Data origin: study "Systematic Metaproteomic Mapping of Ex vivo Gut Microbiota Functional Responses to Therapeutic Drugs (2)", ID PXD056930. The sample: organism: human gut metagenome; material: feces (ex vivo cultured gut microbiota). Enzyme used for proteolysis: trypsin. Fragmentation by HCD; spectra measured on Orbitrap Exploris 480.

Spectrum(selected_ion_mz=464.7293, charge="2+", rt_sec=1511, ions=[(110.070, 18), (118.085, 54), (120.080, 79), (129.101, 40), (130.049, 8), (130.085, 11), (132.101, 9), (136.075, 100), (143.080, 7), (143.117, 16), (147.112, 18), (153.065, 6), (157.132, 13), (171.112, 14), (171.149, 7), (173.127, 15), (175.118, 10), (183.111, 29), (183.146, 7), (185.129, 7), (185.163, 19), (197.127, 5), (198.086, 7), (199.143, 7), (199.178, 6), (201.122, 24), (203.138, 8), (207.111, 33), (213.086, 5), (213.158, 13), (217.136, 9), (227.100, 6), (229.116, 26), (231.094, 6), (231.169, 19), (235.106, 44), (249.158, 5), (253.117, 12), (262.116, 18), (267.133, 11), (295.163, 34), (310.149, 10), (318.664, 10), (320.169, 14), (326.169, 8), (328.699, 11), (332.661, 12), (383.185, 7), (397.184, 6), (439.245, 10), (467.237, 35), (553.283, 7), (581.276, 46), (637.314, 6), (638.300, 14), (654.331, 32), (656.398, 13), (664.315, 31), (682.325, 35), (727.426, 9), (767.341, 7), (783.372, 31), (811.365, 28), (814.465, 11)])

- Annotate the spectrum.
  y1 (118.085) | immonium F (120.080) | immonium Y (136.075) | TE-H2O internal (213.086) | y2-H2O (229.116) | TE internal (231.094) | FN internal (262.116) | b2 (320.169) | b5-H2O^2 (332.661) | b6-H2O^2 (397.184) | a3 (439.245) | b3 (467.237) | a4 (553.283) | b4 (581.276) | a5 (654.331) | b5-H2O (664.315) | b5 (682.325) | a6 (783.372) | b6 (811.365)

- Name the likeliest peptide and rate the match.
  1. RYFNTEV, 0.90

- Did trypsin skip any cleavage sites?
  1, located after R1.

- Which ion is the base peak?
  mz=136.075; ion=immonium Y; description=the immonium ion of tyrosine

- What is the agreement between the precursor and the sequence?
  That is an error of -1.1 ppm, since the calculated m/z is 464.7298.